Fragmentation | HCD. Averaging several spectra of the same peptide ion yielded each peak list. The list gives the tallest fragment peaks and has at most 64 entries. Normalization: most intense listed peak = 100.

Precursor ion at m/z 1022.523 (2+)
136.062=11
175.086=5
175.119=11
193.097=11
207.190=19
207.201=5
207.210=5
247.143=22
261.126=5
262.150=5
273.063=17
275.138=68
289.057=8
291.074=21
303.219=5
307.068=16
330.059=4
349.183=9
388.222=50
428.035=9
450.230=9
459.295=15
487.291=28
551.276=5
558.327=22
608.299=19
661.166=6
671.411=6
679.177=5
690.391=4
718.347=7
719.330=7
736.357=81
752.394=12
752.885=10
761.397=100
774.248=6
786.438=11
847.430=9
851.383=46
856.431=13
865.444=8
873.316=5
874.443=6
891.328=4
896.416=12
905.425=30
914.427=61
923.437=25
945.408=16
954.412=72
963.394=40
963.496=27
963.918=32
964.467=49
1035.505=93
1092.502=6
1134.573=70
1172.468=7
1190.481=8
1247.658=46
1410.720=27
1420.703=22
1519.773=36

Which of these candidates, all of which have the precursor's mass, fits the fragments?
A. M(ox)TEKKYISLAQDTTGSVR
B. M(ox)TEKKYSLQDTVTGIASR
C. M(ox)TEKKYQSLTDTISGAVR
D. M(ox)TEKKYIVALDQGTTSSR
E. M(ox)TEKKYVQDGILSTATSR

Answer: D, M(ox)TEKKYIVALDQGTTSSR. Tally of matched b and y ions: 4 for A, 5 for B, 3 for C, 13 for D and 4 for E.

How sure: high
Assigned peaks: 175.12 [y1]; 262.15 [y2]; 349.18 [y3]; 450.23 [y4]; 551.28 [y5]; 608.30 [y6]; 736.36 [y7]; 851.38 [y8]; 964.47 [y9]; 1035.51 [y10]; 1134.57 [y11]; 1247.66 [y12]; 1410.72 [y13]; 718.35 [y7-18]; 719.33 [y7-17]; 761.40 [y14-17^2]; 487.29 [TEKK internal]